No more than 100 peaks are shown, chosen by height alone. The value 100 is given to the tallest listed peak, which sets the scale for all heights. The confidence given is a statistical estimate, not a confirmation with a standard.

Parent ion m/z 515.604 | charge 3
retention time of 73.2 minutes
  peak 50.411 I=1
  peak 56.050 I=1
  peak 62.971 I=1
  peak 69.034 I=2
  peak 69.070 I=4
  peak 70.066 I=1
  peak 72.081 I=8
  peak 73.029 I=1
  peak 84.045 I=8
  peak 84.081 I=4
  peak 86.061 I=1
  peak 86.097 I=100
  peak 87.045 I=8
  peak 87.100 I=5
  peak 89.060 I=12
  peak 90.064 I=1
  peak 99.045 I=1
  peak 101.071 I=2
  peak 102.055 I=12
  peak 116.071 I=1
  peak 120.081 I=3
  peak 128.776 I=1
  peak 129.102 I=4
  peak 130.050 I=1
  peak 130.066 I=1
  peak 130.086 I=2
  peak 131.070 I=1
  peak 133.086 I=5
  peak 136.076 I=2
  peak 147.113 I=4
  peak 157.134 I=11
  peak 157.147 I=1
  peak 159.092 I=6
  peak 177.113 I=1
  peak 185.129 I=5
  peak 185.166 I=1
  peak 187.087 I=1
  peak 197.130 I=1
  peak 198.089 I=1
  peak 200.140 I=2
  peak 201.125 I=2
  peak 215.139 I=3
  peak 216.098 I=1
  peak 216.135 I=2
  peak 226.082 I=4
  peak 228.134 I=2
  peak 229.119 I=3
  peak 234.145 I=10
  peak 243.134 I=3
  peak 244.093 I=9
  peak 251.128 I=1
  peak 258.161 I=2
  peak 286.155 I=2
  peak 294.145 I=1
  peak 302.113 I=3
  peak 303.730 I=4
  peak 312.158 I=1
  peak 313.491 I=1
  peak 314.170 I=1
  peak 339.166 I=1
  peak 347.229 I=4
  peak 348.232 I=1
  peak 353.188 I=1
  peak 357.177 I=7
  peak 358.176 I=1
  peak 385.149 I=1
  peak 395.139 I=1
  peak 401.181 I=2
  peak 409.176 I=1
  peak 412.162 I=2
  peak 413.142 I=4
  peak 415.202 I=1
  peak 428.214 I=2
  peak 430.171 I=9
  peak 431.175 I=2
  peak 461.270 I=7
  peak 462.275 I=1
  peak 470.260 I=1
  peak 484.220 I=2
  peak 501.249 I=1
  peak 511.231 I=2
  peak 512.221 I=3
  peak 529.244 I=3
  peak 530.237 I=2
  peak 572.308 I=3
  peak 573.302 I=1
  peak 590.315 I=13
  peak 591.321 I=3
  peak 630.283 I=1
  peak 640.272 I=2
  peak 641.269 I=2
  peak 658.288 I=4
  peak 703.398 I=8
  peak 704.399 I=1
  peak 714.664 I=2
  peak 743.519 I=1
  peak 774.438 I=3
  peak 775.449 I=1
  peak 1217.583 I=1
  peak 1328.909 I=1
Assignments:
m/z 147.113: y1 +K
m/z 234.145: y2 +S
m/z 347.229: y3 +L
m/z 461.270: y4 +N
m/z 590.315: y5 +E
m/z 703.398: y6 +I
m/z 774.438: y7 +A
m/z 244.093: b2 +QD
m/z 430.171: b3 +W
m/z 529.244: b4 +V
m/z 658.288: b5 +E
m/z 129.102: y1-H2O
m/z 130.086: y1-NH3
m/z 216.135: y2-H2O
m/z 572.308: y5-H2O
m/z 226.082: b2-H2O
m/z 412.162: b3-H2O
m/z 413.142: b3-NH3
m/z 511.231: b4-H2O
m/z 512.221: b4-NH3
m/z 640.272: b5-H2O
m/z 101.071: a1
m/z 216.098: a2
m/z 501.249: a4
m/z 157.134: internal-LA-CO
m/z 185.129: internal-LA
m/z 200.140: internal-NL-CO
m/z 201.125: internal-LS
m/z 215.139: internal-EL-CO
m/z 228.134: internal-NL
m/z 229.119: internal-VE
m/z 243.134: internal-EL
m/z 258.161: internal-WV-CO
m/z 286.155: internal-WV
m/z 302.113: internal-DW
m/z 314.170: internal-ELA
m/z 339.166: internal-IEN-H2O
m/z 357.177: internal-IEN
m/z 401.181: internal-DWV
m/z 428.214: internal-AIEN
m/z 470.260: internal-IENL
m/z 72.081: imm V
m/z 84.045: imm E-H2O
m/z 84.081: imm K-NH3
m/z 86.097: imm L/I
m/z 102.055: imm E
m/z 159.092: imm W
m/z 87.100: imm L/I isotope
m/z 348.232: y3 isotope
m/z 431.175: b3 isotope
m/z 462.275: y4 isotope
m/z 591.321: y5 isotope
m/z 704.399: y6 isotope
m/z 775.449: y7 isotope
Shortlist:
#1 QDWVELAIENLSK | 0.99
Modified residues: none
Chemical formula: C69H109N17O23
Bond coverage: 11 of 12
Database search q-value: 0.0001

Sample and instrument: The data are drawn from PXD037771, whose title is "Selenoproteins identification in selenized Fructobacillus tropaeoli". Organism(s): Fructobacillus tropaeoli. Conditions of this sample: strain: CRL 2034; material: cell-free extract; medium: MRSf; time: 24 h growth; extract: size-exclusion chromatography selenium peak fraction, trypsin digest. The peptides come from proteins digested with trypsin. Spectra were recorded on Q Exactive HF using HCD fragmentation.